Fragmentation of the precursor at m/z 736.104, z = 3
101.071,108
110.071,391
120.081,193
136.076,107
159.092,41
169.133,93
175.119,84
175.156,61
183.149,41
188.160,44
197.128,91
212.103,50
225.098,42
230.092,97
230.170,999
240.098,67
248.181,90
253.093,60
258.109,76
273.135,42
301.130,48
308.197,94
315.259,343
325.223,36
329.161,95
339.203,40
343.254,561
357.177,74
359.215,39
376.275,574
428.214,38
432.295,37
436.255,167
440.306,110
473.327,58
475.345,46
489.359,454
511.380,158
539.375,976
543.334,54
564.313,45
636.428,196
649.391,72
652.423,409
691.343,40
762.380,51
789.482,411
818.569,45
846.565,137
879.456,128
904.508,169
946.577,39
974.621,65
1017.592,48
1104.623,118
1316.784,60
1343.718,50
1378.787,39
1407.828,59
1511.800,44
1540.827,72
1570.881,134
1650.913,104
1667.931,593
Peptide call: [+229.1629]-LPVPPLQQSLDHYLK[+229.1629] (prob. 99%)
Elemental formula: C98[13C]8H170N22[15N]2O26
Theoretical neutral mass: 2205.2927 Da
Explained intensity: 81%
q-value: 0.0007
Source protein: Carnitine O-acetyltransferase (CRAT, P43155)
Location: 38-52
Protein's organism: Homo sapiens
Precursor neutral mass: 2205.290 Da
Stretches of unproven order: P5-L6
Peak assignments: imm(Q) (101.071) | imm(H) (110.071) | imm(Y) (136.076) | internal-PV-CO (169.133) | internal-PV (197.128) | internal-DH-CO (225.098) | cleaved tag (230.170) | internal-DH (253.093) | internal-HY-CO (273.135) | internal-HY (301.130) | internal-PPL (308.197) | a1 (315.259) | internal-PLQ (339.203) | b1 (343.254) | y1 (376.275) | internal-PPLQ (436.255) | b2 (440.306) | y2 (489.359) | a3 (511.380) | b3 (539.375) | internal-PPLQQ (564.313) | b4 (636.428) | y3 (652.423) | y4 (789.482) | a6 (818.569) | b6 (846.565) | y5 (904.508) | b7 (974.621) | y6 (1017.592) | y7 (1104.623) | y9-NH3 (1343.718) | y11 (1570.881) | y12-NH3 (1650.913) | y12 (1667.931)

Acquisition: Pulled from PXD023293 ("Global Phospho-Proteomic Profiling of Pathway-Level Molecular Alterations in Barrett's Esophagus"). This sample is of Homo sapiens origin. Peptides were generated by digestion with trypsin. Spectra were acquired on Q Exactive HF-X. Processing: isotope clusters collapsed and converted to charge 1; other peaks left as measured.